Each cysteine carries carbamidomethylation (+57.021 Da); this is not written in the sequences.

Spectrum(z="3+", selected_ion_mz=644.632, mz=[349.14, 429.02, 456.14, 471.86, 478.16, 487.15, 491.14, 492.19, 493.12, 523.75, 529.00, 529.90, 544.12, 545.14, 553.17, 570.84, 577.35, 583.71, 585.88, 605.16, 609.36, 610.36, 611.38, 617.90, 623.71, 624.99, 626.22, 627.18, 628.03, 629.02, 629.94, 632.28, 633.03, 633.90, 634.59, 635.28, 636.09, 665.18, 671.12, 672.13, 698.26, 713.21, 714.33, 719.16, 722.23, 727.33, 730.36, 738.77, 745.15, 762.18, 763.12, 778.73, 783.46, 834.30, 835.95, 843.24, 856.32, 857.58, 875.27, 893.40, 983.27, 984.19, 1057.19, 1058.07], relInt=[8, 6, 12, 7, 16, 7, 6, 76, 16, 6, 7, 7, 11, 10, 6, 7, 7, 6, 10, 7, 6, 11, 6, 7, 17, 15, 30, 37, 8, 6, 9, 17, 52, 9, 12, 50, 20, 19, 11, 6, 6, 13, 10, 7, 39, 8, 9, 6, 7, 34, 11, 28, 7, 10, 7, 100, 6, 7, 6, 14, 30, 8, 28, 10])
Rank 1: QDLVDAADNDLNGLEDSK
Posterior probability: 90%
Chemical formula: C78H126N22O35; Calculated mass: 1930.8756 Da; Neutral mass: 1930.874 Da; Residues whose order the peaks leave open: Q1-V4, D5-A7, D8-D10, N12-G13, D16-K18
Explained peaks: 349.14 (y3), 456.14 (b4), 478.16 (y4), 585.88 (b11²⁺), 610.36 (y11²⁺), 671.12 (b13²⁺), 713.21 (b7), 738.77 (y14²⁺), 762.18 (y7), 763.12 (y7 13C), 875.27 (y8), 893.40 (b17²⁺ or y17-H2O²⁺), 1057.19 (b10), 1058.07 (b10 13C)

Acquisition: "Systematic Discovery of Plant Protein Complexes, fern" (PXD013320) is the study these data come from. Source organism: Ceratopteris richardii. Sample conditions: run type: fraction series; material: frond extract; extract: native extract, size exclusion chromatography. Protease: trypsin. Acquisition was done on Orbitrap Fusion. Low-resolution MS/MS; allow 0.5 m/z on fragment masses.